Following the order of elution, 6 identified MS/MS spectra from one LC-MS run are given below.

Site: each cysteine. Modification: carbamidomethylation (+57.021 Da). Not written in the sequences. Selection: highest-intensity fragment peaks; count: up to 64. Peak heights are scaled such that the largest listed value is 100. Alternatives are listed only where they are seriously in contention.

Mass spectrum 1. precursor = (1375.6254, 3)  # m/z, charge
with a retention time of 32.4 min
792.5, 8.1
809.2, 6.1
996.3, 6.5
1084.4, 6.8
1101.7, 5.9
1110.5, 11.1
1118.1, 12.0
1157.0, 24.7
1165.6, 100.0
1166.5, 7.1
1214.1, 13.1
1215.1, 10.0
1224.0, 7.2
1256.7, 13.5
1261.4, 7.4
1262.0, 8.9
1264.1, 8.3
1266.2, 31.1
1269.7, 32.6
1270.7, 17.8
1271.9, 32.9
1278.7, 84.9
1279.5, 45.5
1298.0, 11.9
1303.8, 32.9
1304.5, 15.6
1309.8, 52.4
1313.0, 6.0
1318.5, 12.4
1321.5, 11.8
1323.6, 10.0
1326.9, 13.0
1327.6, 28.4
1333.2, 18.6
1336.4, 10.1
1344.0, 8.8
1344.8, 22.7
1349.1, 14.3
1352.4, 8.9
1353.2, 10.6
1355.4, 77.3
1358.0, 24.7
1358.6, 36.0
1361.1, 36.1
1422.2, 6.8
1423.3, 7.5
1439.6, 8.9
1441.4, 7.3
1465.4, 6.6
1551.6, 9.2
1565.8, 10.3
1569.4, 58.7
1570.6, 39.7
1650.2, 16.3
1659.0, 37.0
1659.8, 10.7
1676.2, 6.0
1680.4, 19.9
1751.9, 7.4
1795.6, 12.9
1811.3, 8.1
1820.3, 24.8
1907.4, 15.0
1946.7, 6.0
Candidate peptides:
- TPNGPNIDKKEEDLEDKNNFGAEPPHQNGECYPNEK (confidence 0.90)
Calculated mass: 4123.8454 Da | Share of listed intensity explained: 44% | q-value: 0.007
Peak annotations: 809.2 (b_8), 996.3 (y_8), 1101.7 (y_19++), 1110.5 (y_9), 1165.6 (y_20++), 1214.1 (b_22++ or y_21-H2O++), 1269.7 (b_23-H2O++), 1271.9 (y_33+++), 1278.7 (b_23++), 1309.8 (y_34+++), 1323.6 (b_12), 1326.9 (b_24++ or b_35+++), 1344.0 (y_23++), 1551.6 (b_14 or y_13-H2O), 1569.4 (y_13), 1570.6 (y_13 M+1), 1659.0 (y_28++), 1751.9 (y_15-H2O), 1811.3 (b_32-NH3++ or b_32-H2O++), 1820.3 (b_32++)

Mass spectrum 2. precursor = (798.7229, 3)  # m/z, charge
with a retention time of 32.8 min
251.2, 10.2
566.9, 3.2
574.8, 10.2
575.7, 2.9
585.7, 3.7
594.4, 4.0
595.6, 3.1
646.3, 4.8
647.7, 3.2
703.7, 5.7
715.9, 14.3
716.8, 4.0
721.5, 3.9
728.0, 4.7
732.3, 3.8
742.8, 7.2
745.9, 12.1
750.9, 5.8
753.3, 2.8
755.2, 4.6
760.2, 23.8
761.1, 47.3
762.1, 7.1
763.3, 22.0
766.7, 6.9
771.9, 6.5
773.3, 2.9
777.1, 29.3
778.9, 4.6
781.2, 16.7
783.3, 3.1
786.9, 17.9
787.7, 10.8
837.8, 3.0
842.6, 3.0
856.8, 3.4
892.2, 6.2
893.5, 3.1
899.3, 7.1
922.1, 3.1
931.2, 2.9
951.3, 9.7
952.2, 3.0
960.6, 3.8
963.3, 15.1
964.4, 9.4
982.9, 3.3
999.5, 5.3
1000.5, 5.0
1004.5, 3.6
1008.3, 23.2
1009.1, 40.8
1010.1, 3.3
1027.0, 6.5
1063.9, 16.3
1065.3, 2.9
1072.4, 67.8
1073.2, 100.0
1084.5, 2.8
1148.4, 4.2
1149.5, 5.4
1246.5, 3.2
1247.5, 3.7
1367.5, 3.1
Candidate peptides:
- IHKNSSTYWEGKADMETLQR (confidence 0.90)
Calculated mass: 2393.1434 Da | Share of listed intensity explained: 42% | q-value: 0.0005
Peak annotations: 251.2 (b_2), 574.8 (y_10++), 646.3 (y_5), 732.3 (y_12++), 760.2 (y_6-NH3), 761.1 (y_19+++), 777.1 (y_6), 892.2 (y_7), 931.2 (b_8), 951.3 (y_16++), 963.3 (y_8), 964.4 (y_8 M+1), 1008.3 (y_17++), 1063.9 (y_18-NH3++ or y_18-H2O++), 1072.4 (y_18++), 1148.4 (y_10), 1246.5 (b_10)

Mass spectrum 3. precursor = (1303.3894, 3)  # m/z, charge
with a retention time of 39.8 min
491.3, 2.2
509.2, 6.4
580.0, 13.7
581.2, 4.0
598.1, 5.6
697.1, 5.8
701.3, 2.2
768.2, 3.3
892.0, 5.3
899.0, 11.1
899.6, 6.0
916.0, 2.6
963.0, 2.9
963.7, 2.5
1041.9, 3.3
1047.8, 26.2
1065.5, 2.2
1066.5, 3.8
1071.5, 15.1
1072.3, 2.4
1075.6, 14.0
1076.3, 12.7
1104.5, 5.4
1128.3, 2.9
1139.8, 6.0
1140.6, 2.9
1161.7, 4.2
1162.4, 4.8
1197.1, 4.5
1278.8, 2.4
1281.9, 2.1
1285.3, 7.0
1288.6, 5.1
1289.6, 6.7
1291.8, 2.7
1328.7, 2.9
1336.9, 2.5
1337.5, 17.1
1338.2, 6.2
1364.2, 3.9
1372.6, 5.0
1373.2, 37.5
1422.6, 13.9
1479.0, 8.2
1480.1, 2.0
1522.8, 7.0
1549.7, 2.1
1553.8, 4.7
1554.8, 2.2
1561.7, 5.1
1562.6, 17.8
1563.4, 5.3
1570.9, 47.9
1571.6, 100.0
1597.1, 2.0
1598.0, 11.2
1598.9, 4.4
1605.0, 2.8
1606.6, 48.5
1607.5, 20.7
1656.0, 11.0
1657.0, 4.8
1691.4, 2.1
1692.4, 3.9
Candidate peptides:
- [Gln->pyro-Glu]-QGQETAVAPSLVAPALNKPKKPLTSSSAAPQRPISTQR (confidence 0.90)
Calculated mass: 3907.1279 Da | Share of listed intensity explained: 48% | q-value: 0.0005
Peak annotations: 491.3 (y_4), 509.2 (b_5-H2O), 598.1 (b_6), 697.1 (b_7), 701.3 (y_6), 768.2 (b_8), 899.0 (y_17++), 963.0 (y_18++), 1047.8 (b_21-H2O++ or y_30+++), 1071.5 (y_31+++), 1075.6 (y_20++), 1139.8 (y_21++), 1288.6 (y_24++), 1337.5 (y_25++), 1373.2 (y_26++), 1422.6 (y_27++), 1479.0 (y_28++), 1570.9 (y_30++), 1606.6 (y_31++), 1656.0 (y_32++), 1691.4 (y_33++)

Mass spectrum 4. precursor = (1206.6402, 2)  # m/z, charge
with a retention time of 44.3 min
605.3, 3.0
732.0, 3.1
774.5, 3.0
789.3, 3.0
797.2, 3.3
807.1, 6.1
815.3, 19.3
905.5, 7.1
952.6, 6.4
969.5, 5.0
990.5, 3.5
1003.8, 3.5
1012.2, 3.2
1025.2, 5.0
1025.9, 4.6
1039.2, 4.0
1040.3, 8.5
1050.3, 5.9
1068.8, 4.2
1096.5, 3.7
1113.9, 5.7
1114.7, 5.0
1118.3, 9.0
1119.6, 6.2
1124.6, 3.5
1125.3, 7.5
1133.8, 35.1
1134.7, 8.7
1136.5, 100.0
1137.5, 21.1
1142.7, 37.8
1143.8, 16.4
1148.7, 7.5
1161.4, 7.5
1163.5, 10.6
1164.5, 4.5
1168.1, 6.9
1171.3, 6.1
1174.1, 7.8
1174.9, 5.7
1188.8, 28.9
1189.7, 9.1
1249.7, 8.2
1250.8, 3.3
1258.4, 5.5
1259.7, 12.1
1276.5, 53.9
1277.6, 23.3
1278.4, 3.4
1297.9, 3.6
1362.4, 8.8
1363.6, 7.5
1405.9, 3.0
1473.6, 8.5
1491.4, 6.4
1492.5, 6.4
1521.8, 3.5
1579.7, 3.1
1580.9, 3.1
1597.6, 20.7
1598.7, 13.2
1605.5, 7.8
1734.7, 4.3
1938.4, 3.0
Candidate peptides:
- KGFSCVKNELLPSHPLELSEK (confidence 0.99)
Calculated mass: 2411.2519 Da | Share of listed intensity explained: 64% | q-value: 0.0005
Peak annotations: 605.3 (y_5), 789.3 (b_7-H2O), 797.2 (y_7-H2O), 807.1 (b_7), 815.3 (y_7), 952.6 (y_8), 1040.3 (y_18++), 1050.3 (b_9), 1113.9 (y_19++), 1119.6 (y_10-NH3), 1133.8 (b_20++ or y_20-H2O++), 1136.5 (y_10), 1137.5 (y_10 M+1), 1142.7 (y_20++), 1163.5 (b_10), 1164.5 (b_10 M+1), 1249.7 (y_11), 1250.8 (y_11 M+1), 1258.4 (b_11-H2O), 1276.5 (b_11), 1277.6 (b_11 M+1), 1362.4 (y_12), 1473.6 (y_13-H2O), 1579.7 (b_14-H2O), 1580.9 (b_14-H2O M+1), 1597.6 (b_14), 1598.7 (b_14 M+1)

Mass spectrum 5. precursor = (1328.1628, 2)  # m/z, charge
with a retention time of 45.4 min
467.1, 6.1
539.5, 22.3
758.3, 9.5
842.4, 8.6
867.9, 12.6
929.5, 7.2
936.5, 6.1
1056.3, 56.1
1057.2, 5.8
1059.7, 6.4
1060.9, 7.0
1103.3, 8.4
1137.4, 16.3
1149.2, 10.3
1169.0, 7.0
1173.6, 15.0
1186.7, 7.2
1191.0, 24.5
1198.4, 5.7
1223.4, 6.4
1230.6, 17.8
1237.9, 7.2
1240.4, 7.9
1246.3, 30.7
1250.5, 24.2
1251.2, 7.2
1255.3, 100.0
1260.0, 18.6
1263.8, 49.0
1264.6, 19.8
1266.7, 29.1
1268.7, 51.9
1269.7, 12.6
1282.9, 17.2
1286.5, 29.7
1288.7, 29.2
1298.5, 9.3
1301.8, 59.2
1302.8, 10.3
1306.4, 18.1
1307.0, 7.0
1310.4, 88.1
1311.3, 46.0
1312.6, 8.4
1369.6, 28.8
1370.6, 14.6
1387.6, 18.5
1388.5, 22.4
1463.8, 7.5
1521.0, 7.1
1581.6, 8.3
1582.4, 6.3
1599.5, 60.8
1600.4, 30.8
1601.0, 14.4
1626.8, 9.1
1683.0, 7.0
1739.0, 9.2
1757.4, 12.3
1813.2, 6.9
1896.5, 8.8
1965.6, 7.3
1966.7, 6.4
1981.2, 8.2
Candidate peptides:
- HYSRLEICNLTPDTLTSDTYKK (confidence 0.90)
Calculated mass: 2654.3010 Da | Share of listed intensity explained: 43% | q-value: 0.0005
Peak annotations: 539.5 (y_4), 758.3 (a_6), 842.4 (y_7), 1056.3 (y_9 or y_18++), 1059.7 (b_8), 1169.0 (y_20-H2O++), 1173.6 (b_9), 1191.0 (b_20++), 1250.5 (y_11-H2O or y_21-H2O++), 1255.3 (b_21++), 1260.0 (y_21++), 1268.7 (y_11), 1286.5 (b_10), 1369.6 (y_12), 1387.6 (b_11), 1581.6 (b_13-H2O), 1582.4 (b_13-H2O M+1), 1599.5 (b_13), 1600.4 (b_13 M+1), 1683.0 (b_14-H2O)

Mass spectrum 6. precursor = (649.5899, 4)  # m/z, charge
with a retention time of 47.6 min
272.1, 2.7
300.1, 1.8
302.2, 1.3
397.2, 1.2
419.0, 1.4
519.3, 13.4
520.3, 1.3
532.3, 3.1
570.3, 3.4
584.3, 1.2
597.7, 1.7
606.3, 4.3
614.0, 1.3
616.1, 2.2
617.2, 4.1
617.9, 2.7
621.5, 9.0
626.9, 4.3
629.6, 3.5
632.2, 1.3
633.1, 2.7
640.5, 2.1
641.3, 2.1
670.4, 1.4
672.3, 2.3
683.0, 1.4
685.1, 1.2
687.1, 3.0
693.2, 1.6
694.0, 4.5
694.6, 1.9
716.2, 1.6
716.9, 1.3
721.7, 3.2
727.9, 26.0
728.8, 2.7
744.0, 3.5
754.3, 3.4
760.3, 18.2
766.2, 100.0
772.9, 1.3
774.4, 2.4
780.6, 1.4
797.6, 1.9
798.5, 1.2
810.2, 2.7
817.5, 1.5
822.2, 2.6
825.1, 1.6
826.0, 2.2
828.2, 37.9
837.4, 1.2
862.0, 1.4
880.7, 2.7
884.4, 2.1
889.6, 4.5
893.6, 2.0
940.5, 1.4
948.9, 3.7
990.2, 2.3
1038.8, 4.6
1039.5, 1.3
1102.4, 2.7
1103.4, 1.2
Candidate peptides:
- IWDTTQKEHLLKYEYQPFAGK (confidence 0.99)
Calculated mass: 2594.3169 Da | Share of listed intensity explained: 66% | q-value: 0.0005
Peak annotations: 272.1 (a_2), 519.3 (y_5), 520.3 (y_5 M+1), 570.3 (b_9++), 617.2 (b_5), 626.9 (b_10++), 672.3 (y_11++), 727.9 (y_18+++), 760.3 (y_19-H2O+++), 766.2 (y_19+++), 828.2 (y_20+++), 893.6 (b_14++), 990.2 (y_16++), 1102.4 (y_9), 1103.4 (y_9 M+1)

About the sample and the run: The sample material stems from Homo sapiens. Peptides were generated by digestion with trypsin. The data come from LTQ Orbitrap Velos. Expect fragment mass errors of up to 0.5 m/z.